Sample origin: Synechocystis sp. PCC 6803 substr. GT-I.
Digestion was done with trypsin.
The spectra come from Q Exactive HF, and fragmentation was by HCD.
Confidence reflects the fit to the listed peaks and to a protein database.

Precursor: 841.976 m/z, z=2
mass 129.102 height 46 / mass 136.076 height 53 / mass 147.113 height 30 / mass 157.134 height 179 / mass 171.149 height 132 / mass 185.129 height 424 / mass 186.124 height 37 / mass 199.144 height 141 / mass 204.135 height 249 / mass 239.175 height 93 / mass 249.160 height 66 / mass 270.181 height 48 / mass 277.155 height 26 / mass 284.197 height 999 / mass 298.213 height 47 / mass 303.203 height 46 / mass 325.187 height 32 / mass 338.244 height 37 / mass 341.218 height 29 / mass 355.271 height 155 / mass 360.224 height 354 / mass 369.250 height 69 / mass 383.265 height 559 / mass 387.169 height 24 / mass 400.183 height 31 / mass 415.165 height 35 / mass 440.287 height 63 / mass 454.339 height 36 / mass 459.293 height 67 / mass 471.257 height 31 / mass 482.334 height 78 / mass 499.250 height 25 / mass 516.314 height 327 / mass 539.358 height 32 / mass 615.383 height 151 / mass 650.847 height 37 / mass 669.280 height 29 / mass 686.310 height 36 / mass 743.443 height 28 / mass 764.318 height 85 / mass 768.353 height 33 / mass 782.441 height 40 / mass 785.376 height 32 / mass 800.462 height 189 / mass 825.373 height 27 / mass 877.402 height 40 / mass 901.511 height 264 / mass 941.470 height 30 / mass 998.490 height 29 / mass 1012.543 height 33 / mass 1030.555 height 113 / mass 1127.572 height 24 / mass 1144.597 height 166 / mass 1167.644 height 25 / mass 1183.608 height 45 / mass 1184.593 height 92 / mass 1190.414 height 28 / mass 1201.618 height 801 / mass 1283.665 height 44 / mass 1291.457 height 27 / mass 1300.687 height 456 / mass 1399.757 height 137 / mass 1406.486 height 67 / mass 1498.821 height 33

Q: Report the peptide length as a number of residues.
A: Residues: 18.

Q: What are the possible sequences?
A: AIVVVGNETGQVGVGVGK
Certainty: 99%

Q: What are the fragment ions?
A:
- b3+, 284.20
- y13+, 1201.62
- b4+, 383.27
- y14+, 1300.69
- b2+, 185.13
- y4+, 360.22
- y6+, 516.31
- y10+, 901.51
- y2+, 204.14
- y9+, 800.46
- a2+, 157.13
- y12+, 1144.60
- a4+, 355.27
- y7+, 615.38
- int VV, 199.14
- y15+, 1399.76
- int VV-CO, 171.15
- y11+, 1030.56
- y13-NH3+, 1184.59
- b5+, 482.33
- y5+, 459.29
- int VVV, 298.21
- y1-H2O+, 129.10
- y3+, 303.20
- y13-H2O+, 1183.61
- y14-NH3+, 1283.67
- b8+, 782.44
- y14++, 650.85
- y2-H2O+, 186.12
- a5+, 454.34
- y16+, 1498.82
- y11-H2O+, 1012.54
- b6+, 539.36
- int VGNE, 400.18
- y1+, 147.11
- y8+, 743.44
- b12+, 1167.64
- y12-NH3+, 1127.57

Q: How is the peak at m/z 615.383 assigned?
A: The peak at m/z 615.383 is assigned to y7+, which represents the last 7 residues (VGVGVGK), charge 1+.

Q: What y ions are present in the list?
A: y1, y2, y3, y4, y5, y6, y7, y8, y9, y10, y11, y12, y13, y14, y15 and y16.